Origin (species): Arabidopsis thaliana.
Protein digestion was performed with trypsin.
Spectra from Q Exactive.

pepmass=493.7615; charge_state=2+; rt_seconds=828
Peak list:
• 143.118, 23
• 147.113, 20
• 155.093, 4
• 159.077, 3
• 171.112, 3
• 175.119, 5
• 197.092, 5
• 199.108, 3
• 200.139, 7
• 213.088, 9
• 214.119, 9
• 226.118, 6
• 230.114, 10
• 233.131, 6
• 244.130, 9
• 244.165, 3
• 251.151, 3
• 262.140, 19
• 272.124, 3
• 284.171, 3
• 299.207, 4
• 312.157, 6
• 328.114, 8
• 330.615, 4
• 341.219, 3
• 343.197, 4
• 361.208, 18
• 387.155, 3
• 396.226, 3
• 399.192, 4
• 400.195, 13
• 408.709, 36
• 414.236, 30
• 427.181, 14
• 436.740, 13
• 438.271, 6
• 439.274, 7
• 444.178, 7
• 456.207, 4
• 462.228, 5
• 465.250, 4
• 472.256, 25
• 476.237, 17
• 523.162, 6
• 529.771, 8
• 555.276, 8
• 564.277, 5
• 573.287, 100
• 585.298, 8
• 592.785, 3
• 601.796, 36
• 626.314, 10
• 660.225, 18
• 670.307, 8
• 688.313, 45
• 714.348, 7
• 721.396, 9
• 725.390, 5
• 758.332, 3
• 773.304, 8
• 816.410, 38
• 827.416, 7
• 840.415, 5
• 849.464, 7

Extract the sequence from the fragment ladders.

A neutral mass of 985.508 Da follows from the precursor at m/z 493.7615 with charge 2+.

Stepping through the y ions from the C-terminus, beginning from water plus a proton (19.018):
y1 147.113: +128.095 = K
y2 262.140: +115.027 = D
y3 361.208: +99.068 = V
y4 476.237: +115.029 = D
y5 573.287: +97.050 = P
y6 688.313: +115.026 = D
y7 816.410: +128.097 = K
Step from the final y ion to the whole peptide (MH+): 170.11 = a gap consistent with A + V, or G + L/I

b fragments, read from the N-terminus, starting with one proton (1.007):
b2 171.112: +170.105 = a gap consistent with A + V, or G + L/I
b3 299.207: +128.095 = K
b4 414.236: +115.029 = D
b6 626.314: +212.078 = a gap consistent with D + P
b8 840.415: +214.101 = a gap consistent with D + V
MH+ less water exceeds the last b ion by 128.09, corresponding to K

Sequence with mass gaps: (170.105 Da)KDPDVDK.

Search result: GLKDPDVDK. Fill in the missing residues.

Gap 170.105 -> GL (170.106)
The whole peptide comes to 985.508 Da, against 985.508 measured.

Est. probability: 0.99
Peak identities:
| m/z | ion |
|---|---|
| 147.113 | y1 |
| 262.140 | y2 |
| 361.208 | y3 |
| 476.237 | y4 |
| 573.287 | y5 |
| 688.313 | y6 |
| 816.410 | y7 |
| 408.709 | y7²⁺ |
| 465.250 | y8²⁺ |
| 171.112 | b2 |
| 299.207 | b3 |
| 414.236 | b4 |
| 626.314 | b6 |
| 840.415 | b8 |
| 244.130 | y2-H2O |
| 343.197 | y3-H2O |
| 555.276 | y5-H2O |
| 670.307 | y6-H2O |
| 400.195 | y7-NH3²⁺ |
| 396.226 | b4-H2O |
| 199.108 | b4-NH3²⁺ |
| 143.118 | a2 |
| 213.088 | internal-DP |
| 312.157 | internal-PDV |
| 328.114 | internal-DPD |
| 427.181 | internal-DPDV |
| 456.207 | internal-KDPD |